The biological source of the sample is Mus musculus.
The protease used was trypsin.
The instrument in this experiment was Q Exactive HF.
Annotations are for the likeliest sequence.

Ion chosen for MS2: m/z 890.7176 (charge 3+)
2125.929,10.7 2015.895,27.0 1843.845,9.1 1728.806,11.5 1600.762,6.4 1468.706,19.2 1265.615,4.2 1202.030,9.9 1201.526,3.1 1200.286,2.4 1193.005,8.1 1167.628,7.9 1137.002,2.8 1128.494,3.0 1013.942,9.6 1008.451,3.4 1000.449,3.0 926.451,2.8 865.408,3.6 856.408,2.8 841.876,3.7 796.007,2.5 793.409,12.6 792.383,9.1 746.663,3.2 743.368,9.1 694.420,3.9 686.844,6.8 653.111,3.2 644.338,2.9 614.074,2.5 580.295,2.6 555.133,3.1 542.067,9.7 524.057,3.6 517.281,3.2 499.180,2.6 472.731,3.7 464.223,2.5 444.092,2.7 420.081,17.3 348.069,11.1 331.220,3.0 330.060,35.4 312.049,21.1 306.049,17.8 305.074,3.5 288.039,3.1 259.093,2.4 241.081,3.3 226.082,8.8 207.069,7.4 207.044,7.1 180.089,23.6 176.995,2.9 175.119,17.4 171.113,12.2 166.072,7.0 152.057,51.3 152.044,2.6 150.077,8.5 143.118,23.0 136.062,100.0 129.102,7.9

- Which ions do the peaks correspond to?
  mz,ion
175.12,y1 +R
331.22,y2 +R
517.28,y4 +GE
472.73,y9^2
580.30,y11^2 +SK
644.34,y12^2 +K
171.11,b2 +AV
926.45,y9-H2O
464.22,y9-NH3^2
743.37,y14-H3PO4^2
1600.76,y15-H3PO4
1843.85,y17-H3PO4
2015.90,y19-H3PO4
1008.45,y19-H3PO4^2
1137.00,y21-H3PO4^2
1201.53,y22-H3PO4^2
143.12,a2

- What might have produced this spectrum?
  1) AVEEQGDDQDS[Phospho]EKSKPAGSDGERR (fairly confident, 95%)

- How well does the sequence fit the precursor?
  With a calculated m/z of 890.7140, the error comes to +4.0 ppm.

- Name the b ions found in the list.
  b2.

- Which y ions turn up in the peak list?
  y1, y2, y4, y9, y11 and y12.

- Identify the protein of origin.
  Heterogeneous nuclear ribonucleoprotein U-like protein 2 (Hnrnpul2, Q00PI9), residues 173 to 196.